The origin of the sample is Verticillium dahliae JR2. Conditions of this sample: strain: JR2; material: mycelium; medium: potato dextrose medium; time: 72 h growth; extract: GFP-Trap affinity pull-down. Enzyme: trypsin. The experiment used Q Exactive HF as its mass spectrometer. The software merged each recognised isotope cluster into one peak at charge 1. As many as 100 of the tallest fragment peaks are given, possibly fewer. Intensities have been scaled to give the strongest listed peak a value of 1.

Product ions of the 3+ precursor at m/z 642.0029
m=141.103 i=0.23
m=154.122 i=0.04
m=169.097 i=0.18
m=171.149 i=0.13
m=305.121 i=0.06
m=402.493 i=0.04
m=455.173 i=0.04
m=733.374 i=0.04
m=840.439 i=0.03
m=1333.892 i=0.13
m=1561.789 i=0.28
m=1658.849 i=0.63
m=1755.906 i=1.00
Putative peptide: APPPPPPTQFLEAVSPTR plus a sodium ion in place of a proton (+21.982 Da), site not determined (prob. 25%) / something unlisted (prob. 75%)
Measured neutral mass: 1922.987 Da
Peak identities:
ion	m/z
a2+	141.103
b2+	169.097
y14+	1561.789
y15+	1658.849
y16+	1755.906